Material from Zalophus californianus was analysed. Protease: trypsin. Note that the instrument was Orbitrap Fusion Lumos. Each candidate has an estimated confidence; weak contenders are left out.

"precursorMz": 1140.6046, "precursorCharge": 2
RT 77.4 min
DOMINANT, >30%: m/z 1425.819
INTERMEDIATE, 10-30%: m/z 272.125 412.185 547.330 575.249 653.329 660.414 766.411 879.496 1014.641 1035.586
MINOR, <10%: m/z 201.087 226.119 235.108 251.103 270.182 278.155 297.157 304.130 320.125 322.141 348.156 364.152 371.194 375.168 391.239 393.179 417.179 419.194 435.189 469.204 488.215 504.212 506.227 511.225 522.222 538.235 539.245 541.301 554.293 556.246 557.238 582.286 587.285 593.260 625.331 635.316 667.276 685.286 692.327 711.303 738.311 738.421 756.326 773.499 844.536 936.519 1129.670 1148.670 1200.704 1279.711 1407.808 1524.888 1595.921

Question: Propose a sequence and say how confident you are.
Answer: YSSFAEAVPQADGLAIIGVLMK, 99%

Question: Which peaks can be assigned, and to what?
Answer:
  278.16 y2
  391.24 y3
  547.33 y5
  660.41 y6
  773.50 y7
  844.54 y8
  1014.64 y10
  1129.67 y11
  1200.70 y12
  1425.82 y14
  1524.89 y15
  1595.92 y16
  251.10 b2
  556.25 b5
  685.29 b6
  756.33 b7
  1407.81 y14-18
  320.13 b3-18
  538.24 b5-18
  667.28 b6-18
  738.31 b7-18
  201.09 AE internal
  226.12 PQ internal
  235.11 SF internal
  270.18 IGV internal
  272.13 AEA internal
  297.16 PQA internal
  304.13 SSF-18 internal
  322.14 SSF internal
  348.16 FAE internal
  371.19 AEAV internal
  393.18 SSFA internal
  412.19 PQAD internal
  419.19 FAEA internal
  435.19 SFAE internal
  469.20 PQADG internal